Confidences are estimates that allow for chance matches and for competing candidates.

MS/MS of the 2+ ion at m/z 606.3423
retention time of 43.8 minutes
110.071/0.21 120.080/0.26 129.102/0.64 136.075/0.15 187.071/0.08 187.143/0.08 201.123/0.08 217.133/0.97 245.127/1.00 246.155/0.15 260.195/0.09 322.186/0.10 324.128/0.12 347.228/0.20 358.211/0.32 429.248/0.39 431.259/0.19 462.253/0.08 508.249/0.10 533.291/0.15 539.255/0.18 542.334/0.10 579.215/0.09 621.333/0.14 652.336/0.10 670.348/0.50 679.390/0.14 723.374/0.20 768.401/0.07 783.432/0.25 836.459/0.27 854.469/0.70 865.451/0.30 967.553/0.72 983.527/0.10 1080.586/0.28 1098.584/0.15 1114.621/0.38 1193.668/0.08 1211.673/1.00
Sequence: PFIAIHADSKL (prob. 99%)
Modifications: none; Calculated monoisotopic mass: 1210.6710 Da; Precursor error: -0.8 ppm; Explained intensity: 78%; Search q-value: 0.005; Neutral mass: 1210.670 Da
Identified fragments: b2 (245.127), precursor (1211.673), a2 (217.133), y9 (967.553), y8 (854.469), y6 (670.348), b4 (429.248), y10 (1114.621), b3 (358.211), b8 (865.451), b10 (1080.586), y8-H2O (836.459), imm. F (120.080), y7 (783.432), imm. H (110.071), y3 (347.228), y5 (533.291), b6 (679.390), int. HAD (324.128), int. AIH (322.186), b5 (542.334), y6-H2O (652.336), y2 (260.195), int. AD (187.071), y4 (462.253)

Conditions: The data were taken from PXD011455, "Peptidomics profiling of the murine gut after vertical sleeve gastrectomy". Sampled organism(s): Mus musculus. The sample: extract: 80% acetonitrile supernatant, HLB solid phase extraction, reduced and alkylated peptides. No enzymatic digestion preceded the measurement of these peptides. The experiment used Q Exactive as its mass spectrometer.